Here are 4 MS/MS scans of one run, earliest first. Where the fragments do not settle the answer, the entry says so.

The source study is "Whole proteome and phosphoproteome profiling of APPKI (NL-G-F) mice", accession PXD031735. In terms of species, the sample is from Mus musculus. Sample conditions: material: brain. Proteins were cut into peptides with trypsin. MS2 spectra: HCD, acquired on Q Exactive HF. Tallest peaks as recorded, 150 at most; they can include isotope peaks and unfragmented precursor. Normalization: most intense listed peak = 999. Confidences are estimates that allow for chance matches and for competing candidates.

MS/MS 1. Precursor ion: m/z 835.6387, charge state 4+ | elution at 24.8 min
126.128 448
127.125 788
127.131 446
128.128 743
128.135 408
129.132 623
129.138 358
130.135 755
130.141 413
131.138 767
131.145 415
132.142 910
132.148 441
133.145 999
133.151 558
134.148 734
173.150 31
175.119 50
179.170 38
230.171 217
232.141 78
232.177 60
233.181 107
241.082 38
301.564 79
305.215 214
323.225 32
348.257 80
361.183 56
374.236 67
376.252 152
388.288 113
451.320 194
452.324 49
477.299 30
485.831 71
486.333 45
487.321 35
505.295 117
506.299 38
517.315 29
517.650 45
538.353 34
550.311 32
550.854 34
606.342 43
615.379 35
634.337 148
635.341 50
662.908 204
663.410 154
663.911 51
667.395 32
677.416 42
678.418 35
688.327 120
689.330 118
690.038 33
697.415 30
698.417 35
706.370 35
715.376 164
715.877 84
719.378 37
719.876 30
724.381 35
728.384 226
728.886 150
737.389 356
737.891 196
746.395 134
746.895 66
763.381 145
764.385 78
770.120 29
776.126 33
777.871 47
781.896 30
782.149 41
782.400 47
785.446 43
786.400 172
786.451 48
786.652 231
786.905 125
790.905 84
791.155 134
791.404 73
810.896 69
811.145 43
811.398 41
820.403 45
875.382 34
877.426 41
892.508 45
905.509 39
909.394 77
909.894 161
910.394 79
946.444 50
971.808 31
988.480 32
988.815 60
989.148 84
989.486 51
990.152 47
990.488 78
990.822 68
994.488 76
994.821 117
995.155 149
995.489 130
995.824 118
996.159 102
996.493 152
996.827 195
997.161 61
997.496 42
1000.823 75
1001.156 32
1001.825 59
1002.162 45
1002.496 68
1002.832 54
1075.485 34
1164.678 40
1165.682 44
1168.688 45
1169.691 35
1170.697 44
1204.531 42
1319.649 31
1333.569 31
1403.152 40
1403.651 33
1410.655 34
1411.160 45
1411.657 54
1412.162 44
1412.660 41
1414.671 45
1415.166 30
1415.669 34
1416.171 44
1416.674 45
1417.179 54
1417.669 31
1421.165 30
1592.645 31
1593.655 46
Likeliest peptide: [+304.2071]-AEEEGGS[+79.9663]EEEGSDRS[+79.9663]PQESK[+304.2071]K[+304.2071] at M+2
Confidence: 85%
Runners-up: [+304.2071]-AEEEGGSEEEGS[+79.9663]DRS[+79.9663]PQESK[+304.2071]K[+304.2071] at M+2 [10%]; [+304.2071]-AEEEGGS[+79.9663]EEEGS[+79.9663]DRSPQESK[+304.2071]K[+304.2071] at M+2 [5%]
Elemental formula: C112[13C]21H218N30[15N]6O58P2
Assignments, taking the likeliest candidate:
mz,ion
451.320,y1
485.831,y3++
662.908,y6++
376.252,b1
505.295,b2
634.337,b3
763.381,b4
820.403,b5
877.426,b6
697.415,y7-H3PO4++
946.444,b7-H3PO4
1075.485,b8-H3PO4
1204.531,b9-H3PO4
1333.569,b10-H3PO4
1592.645,b13-H3PO4
348.257,a1
477.299,a2
606.342,a3
305.215,cleaved tag
126.128,reporter
127.125,reporter
127.131,reporter
128.128,reporter
128.135,reporter
129.132,reporter
129.138,reporter
130.135,reporter
130.141,reporter
131.138,reporter
131.145,reporter
132.142,reporter
132.148,reporter
133.145,reporter
133.151,reporter
134.148,reporter
452.324,y1 isotope
486.333,y3++ isotope
506.299,b2 isotope
635.341,b3 isotope
663.410,y6++ isotope
663.911,y6++ 2nd isotope
764.385,b4 isotope
1593.655,b13-H3PO4 isotope

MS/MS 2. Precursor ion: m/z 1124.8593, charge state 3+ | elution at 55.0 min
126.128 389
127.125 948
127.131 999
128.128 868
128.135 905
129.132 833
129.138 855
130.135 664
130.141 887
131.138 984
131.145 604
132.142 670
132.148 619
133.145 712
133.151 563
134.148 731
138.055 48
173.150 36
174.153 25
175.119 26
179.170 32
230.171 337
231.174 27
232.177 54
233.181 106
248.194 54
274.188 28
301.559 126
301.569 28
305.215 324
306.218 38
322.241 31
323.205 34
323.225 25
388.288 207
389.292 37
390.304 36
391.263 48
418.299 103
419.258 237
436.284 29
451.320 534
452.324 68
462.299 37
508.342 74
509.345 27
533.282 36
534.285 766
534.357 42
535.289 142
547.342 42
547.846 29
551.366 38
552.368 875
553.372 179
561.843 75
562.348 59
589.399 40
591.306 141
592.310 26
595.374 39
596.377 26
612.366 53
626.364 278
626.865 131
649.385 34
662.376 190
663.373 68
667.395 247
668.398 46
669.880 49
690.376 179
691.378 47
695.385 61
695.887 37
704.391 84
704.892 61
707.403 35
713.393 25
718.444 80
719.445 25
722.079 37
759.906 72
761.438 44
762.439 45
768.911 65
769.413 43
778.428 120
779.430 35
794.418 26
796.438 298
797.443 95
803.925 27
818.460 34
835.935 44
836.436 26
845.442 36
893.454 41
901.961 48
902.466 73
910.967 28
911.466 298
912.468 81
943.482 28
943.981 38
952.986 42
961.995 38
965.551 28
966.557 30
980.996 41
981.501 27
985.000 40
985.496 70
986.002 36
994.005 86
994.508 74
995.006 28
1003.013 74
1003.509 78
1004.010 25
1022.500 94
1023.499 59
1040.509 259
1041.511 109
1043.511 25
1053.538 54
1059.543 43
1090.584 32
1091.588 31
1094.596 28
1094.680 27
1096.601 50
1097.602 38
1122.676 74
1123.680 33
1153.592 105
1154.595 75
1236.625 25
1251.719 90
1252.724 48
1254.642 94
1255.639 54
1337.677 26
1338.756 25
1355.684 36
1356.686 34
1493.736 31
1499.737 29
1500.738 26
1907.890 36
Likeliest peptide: [+304.2071]-NDGVK[+304.2071]ESS[+79.9663]ES[+79.9663]TNTTIEDEDTK[+304.2071] at M+1
Confidence: 60%
Runners-up: [+304.2071]-NDGVK[+304.2071]ESS[+79.9663]EST[+79.9663]NTTIEDEDTK[+304.2071] at M+1 [30%]; [+304.2071]-NDGVK[+304.2071]ESS[+79.9663]ESTNT[+79.9663]TIEDEDTK[+304.2071] at M+1 [5%]
Assignments, taking the likeliest candidate:
mz,ion
451.320,y1
552.368,y2
667.395,y3
796.438,y4
911.466,y5
1040.509,y6
1153.592,y7
1254.642,y8
1355.684,y9
419.258,b1
534.285,b2
591.306,b3
690.376,b4
1122.676,b5
561.843,b5++
1251.719,b6
626.364,b6++
1338.756,b7
669.880,b7++
534.357,y2-H2O
649.385,y3-H2O
778.428,y4-H2O
893.454,y5-H2O
1022.500,y6-H2O
1236.625,y8-H2O
1337.677,y9-H2O
704.391,b8-H3PO4++
768.911,b9-H3PO4++
391.263,a1
662.376,a4
1094.680,a5
589.399,internal GVK[+304.2071]
718.444,internal GVK[+304.2071]E
305.215,cleaved tag
126.128,reporter
127.125,reporter
127.131,reporter
128.128,reporter
128.135,reporter
129.132,reporter
129.138,reporter
130.135,reporter
130.141,reporter
131.138,reporter
131.145,reporter
132.142,reporter
132.148,reporter
133.145,reporter
133.151,reporter
134.148,reporter
306.218,cleaved tag isotope
452.324,y1 isotope
535.289,b2 isotope
553.372,y2 isotope
562.348,b5++ isotope
592.310,b3 isotope
626.865,b6++ isotope
668.398,y3 isotope
691.378,b4 isotope
704.892,b8-H3PO4++ isotope
719.445,internal GVK[+304.2071]E isotope
769.413,b9-H3PO4++ isotope
779.430,y4-H2O isotope
797.443,y4 isotope
912.468,y5 isotope
1023.499,y6-H2O isotope
1041.511,y6 isotope
1123.680,b5 isotope
1154.595,y7 isotope
1252.724,b6 isotope
1255.639,y8 isotope
1356.686,y9 isotope

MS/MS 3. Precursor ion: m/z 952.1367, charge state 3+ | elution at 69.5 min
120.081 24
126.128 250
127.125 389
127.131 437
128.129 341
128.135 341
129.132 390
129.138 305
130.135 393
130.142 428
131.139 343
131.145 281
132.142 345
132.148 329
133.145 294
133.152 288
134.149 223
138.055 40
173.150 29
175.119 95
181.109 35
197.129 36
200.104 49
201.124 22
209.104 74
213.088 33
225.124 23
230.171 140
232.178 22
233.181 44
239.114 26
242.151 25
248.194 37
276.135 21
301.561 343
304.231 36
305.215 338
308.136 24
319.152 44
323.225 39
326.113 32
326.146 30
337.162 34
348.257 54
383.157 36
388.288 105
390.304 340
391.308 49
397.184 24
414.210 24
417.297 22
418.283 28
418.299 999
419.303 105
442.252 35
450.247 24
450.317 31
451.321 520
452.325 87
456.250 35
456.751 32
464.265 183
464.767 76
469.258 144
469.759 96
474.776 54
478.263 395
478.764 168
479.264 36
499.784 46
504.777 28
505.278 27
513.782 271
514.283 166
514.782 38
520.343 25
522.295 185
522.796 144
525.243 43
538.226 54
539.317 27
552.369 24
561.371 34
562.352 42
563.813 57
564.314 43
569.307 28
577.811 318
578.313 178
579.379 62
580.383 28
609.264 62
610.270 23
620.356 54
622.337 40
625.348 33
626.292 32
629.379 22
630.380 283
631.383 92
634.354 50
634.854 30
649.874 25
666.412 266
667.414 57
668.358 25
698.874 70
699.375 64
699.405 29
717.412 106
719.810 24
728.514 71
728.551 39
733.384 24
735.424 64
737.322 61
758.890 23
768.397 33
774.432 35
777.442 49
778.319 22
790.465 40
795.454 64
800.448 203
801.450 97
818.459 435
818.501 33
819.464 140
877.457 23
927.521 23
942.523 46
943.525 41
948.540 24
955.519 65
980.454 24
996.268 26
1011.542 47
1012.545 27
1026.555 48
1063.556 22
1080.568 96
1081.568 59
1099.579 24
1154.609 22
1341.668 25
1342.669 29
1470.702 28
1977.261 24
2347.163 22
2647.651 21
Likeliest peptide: [+304.2071]-IPDSTHAQLES[+79.9663]SSSSFESQK[+304.2071] at M+1
Confidence: 45%
Runners-up: [+304.2071]-IPDSTHAQLESSSSS[+79.9663]FESQK[+304.2071] at M+1 [30%]; [+304.2071]-IPDSTHAQLESSSS[+79.9663]SFESQK[+304.2071] at M+1 [10%]; [+304.2071]-IPDSTHAQLESSS[+79.9663]SSFESQK[+304.2071] at M+1 [5%]
Assignments, taking the likeliest candidate:
mz,ion
451.321,y1
579.379,y2
666.412,y3
795.454,y4
942.523,y5
418.299,b1
630.380,b3
717.412,b4
818.459,b5
955.519,b6
478.263,b6++
1026.555,b7
513.782,b7++
1154.609,b8
577.811,b8++
634.354,b9++
698.874,b10++
561.371,y2-H2O
562.352,y2-NH3
777.442,y4-H2O
1011.542,y6-H2O
699.405,b4-H2O
800.448,b5-H2O
469.258,b6-H2O++
504.777,b7-H2O++
625.348,b9-H2O++
733.384,b11-H3PO4++
390.304,a1
790.465,a5
927.521,a6
181.109,internal HA-CO
200.104,internal AQ
209.104,internal HA
213.088,internal PD
239.114,internal TH
242.151,internal QL
308.136,internal STH-H2O
326.146,internal STH
337.162,internal HAQ
397.184,internal STHA
450.247,internal HAQL
538.226,internal PDSTH
609.264,internal PDSTHA
120.081,Imm-F
305.215,cleaved tag
126.128,reporter
127.125,reporter
127.131,reporter
128.129,reporter
128.135,reporter
129.132,reporter
129.138,reporter
130.135,reporter
130.142,reporter
131.139,reporter
131.145,reporter
132.142,reporter
132.148,reporter
133.145,reporter
133.152,reporter
134.149,reporter
391.308,a1 isotope
419.303,b1 isotope
452.325,y1 isotope
469.759,b6-H2O++ isotope
478.764,b6++ isotope
479.264,b6++ 2nd isotope
505.278,b7-H2O++ isotope
514.283,b7++ isotope
514.782,b7++ 2nd isotope
578.313,b8++ isotope
580.383,y2 isotope
610.270,internal PDSTHA isotope
631.383,b3 isotope
634.854,b9++ isotope
667.414,y3 isotope
699.375,b10++ isotope
801.450,b5-H2O isotope
819.464,b5 isotope
943.525,y5 isotope
1012.545,y6-H2O isotope

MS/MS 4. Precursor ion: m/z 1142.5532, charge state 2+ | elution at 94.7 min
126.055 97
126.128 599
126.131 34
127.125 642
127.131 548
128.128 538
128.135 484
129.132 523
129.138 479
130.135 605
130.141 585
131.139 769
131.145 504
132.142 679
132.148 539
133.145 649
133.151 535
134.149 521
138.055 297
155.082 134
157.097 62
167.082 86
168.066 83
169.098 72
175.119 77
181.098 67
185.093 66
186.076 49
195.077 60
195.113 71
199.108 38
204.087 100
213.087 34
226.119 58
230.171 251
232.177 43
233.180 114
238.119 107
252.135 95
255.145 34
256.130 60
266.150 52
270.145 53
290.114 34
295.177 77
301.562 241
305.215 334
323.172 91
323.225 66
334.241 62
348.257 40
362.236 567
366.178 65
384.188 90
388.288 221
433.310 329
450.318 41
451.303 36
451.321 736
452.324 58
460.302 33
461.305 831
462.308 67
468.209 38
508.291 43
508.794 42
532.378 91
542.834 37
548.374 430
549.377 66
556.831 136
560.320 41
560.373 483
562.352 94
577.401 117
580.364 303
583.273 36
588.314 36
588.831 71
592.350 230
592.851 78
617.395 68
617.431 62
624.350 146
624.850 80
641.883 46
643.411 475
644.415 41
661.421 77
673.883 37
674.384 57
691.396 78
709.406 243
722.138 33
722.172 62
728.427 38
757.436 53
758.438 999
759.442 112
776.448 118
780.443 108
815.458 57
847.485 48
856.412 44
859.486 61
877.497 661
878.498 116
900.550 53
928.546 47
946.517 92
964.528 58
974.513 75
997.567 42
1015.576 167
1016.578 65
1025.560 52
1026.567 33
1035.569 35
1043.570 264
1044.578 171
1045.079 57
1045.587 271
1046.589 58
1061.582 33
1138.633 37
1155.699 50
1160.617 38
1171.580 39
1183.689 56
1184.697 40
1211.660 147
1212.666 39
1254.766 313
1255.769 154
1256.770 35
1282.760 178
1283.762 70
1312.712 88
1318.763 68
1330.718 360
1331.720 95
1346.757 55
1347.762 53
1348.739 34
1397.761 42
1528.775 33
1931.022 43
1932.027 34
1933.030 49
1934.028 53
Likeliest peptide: [+304.2071]-GVVT[+79.9663]N[+0.9840]GLDVS[+79.9663]PAEEK[+304.2071]
Confidence: 90%
Runners-up: none found
Elemental formula: C80[13C]14H158N18[15N]4O38P2
Assignments:
mz,ion
451.321,y1
580.364,y2
709.406,y3
780.443,y4
877.497,y5
362.236,b1
461.305,b2
560.373,b3
856.412,b5
562.352,y2-H2O
691.396,y3-H2O
859.486,y5-H2O
946.517,y6-H3PO4
1045.587,y7-H3PO4
1160.617,y8-H3PO4
1330.718,y10-H3PO4
643.411,b4-H3PO4
758.438,b5-H3PO4
815.458,b6-H3PO4
928.546,b7-H3PO4
1043.570,b8-H3PO4
334.241,a1
433.310,a2
532.378,a3
169.098,internal PA
305.215,cleaved tag
126.128,reporter
126.131,reporter
127.125,reporter
127.131,reporter
128.128,reporter
128.135,reporter
129.132,reporter
129.138,reporter
130.135,reporter
130.141,reporter
131.139,reporter
131.145,reporter
132.142,reporter
132.148,reporter
133.145,reporter
133.151,reporter
134.149,reporter
452.324,y1 isotope
462.308,b2 isotope
644.415,b4-H3PO4 isotope
759.442,b5-H3PO4 isotope
878.498,y5 isotope
1044.578,b8-H3PO4 isotope
1046.589,y7-H3PO4 isotope
1331.720,y10-H3PO4 isotope